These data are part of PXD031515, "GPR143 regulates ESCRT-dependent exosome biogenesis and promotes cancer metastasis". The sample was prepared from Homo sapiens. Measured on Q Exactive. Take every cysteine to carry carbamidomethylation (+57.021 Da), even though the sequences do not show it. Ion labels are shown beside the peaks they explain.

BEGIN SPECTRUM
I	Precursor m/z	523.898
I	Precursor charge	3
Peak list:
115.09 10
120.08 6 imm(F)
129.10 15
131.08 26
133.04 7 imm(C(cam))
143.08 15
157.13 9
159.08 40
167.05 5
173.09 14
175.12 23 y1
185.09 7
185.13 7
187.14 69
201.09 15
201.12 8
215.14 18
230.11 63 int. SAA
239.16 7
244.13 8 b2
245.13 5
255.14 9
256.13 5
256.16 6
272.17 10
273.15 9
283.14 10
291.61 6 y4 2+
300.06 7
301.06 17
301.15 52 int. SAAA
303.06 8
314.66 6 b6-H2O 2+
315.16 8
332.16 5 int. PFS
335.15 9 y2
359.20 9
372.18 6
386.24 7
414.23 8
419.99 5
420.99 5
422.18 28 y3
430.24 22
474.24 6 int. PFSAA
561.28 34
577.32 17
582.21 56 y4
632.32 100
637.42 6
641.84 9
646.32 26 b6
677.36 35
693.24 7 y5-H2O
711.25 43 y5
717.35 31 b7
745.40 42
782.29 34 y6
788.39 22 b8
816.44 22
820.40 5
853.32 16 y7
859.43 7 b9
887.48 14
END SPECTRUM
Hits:
1. KDPFSAAAAECSCR	confident
Modified residues: only the fixed ones | Backbone bonds with an ion: 9 of 13 | Species: Homo sapiens | Stretches of unproven order: K1-D2, P3-A6